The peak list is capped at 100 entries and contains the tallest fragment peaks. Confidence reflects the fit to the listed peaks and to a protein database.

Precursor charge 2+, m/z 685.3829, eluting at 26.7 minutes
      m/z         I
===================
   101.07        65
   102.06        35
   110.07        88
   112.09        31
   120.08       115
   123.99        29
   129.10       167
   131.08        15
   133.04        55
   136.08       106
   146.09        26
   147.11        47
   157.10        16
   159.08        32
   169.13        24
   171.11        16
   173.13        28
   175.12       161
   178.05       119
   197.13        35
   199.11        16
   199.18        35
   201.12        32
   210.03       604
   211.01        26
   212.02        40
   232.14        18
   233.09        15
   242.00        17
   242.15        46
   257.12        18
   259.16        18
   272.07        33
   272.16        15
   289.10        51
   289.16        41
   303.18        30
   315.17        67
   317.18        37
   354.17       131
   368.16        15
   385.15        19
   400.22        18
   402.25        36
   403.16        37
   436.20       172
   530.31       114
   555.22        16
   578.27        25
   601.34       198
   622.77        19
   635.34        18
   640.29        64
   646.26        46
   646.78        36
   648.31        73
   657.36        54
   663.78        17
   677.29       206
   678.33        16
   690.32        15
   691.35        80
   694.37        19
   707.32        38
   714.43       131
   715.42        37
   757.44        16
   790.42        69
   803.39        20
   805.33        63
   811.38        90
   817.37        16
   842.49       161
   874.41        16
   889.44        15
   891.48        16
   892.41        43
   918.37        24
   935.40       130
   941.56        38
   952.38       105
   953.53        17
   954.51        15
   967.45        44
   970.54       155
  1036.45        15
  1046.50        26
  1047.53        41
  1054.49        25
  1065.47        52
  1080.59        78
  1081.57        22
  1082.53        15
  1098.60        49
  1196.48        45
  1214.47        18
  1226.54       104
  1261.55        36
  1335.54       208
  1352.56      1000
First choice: SALQQQIAGAIGGR
Estimated confidence: secure
Close rivals: none
Explained intensity: 19%
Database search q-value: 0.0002
Precursor neutral mass: 1368.751 Da
Ions assigned:
- y7, 601.34
- y9, 842.49
- y1, 175.12
- y10, 970.54
- y8, 714.43
- y6, 530.31
- Imm-Q, 101.07
- y11, 1098.60
- y3, 289.16
- y4, 402.25
- b2, 159.08
- Imm-R-NH3, 112.09
- y11-NH3, 1081.57
- b4, 400.22
- y2, 232.14
- y10-NH3, 953.53
- a2, 131.08
- b3, 272.16

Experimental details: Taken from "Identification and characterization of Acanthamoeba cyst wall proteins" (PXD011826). Derived from Acanthamoeba castellanii str. Neff. Sample details: strain: Neff; material: purified mature cyst walls. Cleaved with trypsin.